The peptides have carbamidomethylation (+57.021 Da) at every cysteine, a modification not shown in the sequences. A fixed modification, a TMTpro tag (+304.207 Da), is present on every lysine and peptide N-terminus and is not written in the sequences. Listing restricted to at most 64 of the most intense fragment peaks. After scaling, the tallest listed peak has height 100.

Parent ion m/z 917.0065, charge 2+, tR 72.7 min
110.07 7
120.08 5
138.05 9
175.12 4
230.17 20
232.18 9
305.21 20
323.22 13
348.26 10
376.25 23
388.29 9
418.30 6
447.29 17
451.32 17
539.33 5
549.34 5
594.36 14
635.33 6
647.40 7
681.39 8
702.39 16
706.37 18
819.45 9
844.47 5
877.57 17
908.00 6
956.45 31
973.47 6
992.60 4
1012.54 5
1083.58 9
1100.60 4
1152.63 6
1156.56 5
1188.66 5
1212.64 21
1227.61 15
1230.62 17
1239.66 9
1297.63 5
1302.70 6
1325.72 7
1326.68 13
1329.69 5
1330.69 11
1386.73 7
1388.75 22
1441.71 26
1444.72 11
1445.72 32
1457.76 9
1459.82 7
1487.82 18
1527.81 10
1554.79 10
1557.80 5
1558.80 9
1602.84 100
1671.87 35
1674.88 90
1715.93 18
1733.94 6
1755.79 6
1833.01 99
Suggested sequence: AAFSCDKVDIV
Certainty: 0.99
PTMs: only the fixed ones
Chemical formula: C69[13C]14H135N15[15N]4O24S
Precursor error: -0.8 ppm
Explained intensity: 46%
Bonds covered: 10 of 10
Neutral mass: 1831.998 Da
Residues whose order the peaks leave open: none
Fragment annotation: 120.08 F immonium | 305.21 whole tag | 348.26 a1 | 376.25 b1 | 447.29 b2 | 594.36 b3 | 647.40 int DKV | 681.39 b4 | 877.57 y5 | 908.00 p-18^2 | 956.45 b6 | 992.60 y6 | 1152.63 y7 | 1239.66 y8 | 1386.73 y9 | 1388.75 b7 | 1457.76 y10 | 1459.82 a8 | 1487.82 b8 | 1602.84 b9 | 1715.93 b10 | 1833.01 p

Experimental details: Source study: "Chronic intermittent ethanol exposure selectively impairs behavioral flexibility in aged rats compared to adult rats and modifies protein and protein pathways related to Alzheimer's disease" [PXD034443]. Taxon: Rattus norvegicus. Sample conditions: material: hippocampus; time: aged (70 weeks old at start); tmt mix: ethanol gavage and water gavage rats; fraction: 3. Digestion was done with trypsin. MS used: Q Exactive HF.